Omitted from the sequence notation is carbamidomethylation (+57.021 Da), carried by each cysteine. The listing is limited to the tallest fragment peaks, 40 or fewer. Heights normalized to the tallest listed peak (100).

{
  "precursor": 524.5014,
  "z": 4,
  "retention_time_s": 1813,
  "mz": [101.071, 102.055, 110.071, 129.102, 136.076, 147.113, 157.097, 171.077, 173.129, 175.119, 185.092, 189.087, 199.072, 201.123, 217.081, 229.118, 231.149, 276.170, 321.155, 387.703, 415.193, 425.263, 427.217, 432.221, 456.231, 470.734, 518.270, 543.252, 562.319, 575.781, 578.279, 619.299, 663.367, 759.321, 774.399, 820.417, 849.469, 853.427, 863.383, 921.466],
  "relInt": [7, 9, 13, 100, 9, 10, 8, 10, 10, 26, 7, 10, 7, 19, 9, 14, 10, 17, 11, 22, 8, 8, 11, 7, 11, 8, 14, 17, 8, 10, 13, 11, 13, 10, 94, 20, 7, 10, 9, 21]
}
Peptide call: ESLSTHTSPSQSPNSVHGSR
Chance of being right: 0.90
PTMs: none; Formula: C84H135N29O34; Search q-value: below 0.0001; Source protein: Rabenosyn-5 (RBSN, Q9H1K0); Protein positions: 208-227
Labelled peaks: 101.071 imm. Q, 102.055 a1, 110.071 imm. H, 175.119 y1, 189.087 a2, 199.072 b2-H2O, 217.081 b2, 427.217 y8²⁺, 456.231 y4, 470.734 y9²⁺, 578.279 y11²⁺, 853.427 y8

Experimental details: Organism: Homo sapiens. Sample details: material: brain tissue; clinical group: idiopathic Parkinson's disease. Cleaved with trypsin. MS instrument: Q Exactive HF | fragmentation: HCD.